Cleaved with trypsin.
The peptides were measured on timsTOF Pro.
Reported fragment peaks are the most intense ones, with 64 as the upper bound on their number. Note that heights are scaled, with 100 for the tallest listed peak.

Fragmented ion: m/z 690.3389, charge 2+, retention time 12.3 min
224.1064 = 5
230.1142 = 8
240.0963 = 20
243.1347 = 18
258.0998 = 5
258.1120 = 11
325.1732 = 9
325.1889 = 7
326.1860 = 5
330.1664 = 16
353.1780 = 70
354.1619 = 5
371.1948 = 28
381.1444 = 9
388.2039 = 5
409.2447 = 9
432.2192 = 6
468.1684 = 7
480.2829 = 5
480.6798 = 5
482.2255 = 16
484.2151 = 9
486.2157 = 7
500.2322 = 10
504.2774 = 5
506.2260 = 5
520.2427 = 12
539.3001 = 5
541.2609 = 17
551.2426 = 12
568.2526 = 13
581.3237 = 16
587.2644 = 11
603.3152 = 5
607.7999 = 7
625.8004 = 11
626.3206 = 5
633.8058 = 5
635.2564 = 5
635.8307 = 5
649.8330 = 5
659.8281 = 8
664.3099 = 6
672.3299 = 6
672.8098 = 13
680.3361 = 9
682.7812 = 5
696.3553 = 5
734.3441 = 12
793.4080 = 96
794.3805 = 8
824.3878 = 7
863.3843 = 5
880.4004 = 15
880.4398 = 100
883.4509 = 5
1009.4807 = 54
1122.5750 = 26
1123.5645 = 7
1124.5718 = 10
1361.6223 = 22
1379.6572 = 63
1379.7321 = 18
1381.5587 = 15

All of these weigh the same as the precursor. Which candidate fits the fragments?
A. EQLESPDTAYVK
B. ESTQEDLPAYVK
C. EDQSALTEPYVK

Candidate A, EQLESPDTAYVK. For the b and y ions, the match counts are 12 for A, 2 for B and 2 for C.

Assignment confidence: 99%
Fragment annotation: a2 230.1142 | b2-H2O 240.0963 | LE internal 243.1347 | b2 258.1120 | LES internal 330.1664 | b3-H2O 353.1780 | b3-NH3 354.1619 | b3 371.1948 | y7-H2O^2 388.2039 | y3 409.2447 | y8-NH3^2 432.2192 | y4 480.2829 | b4-H2O 482.2255 | b4 500.2322 | y5 581.3237 | b5 587.2644 | y6 696.3553 | y7 793.4080 | y8 880.4398 | y9 1009.4807 | y10 1122.5750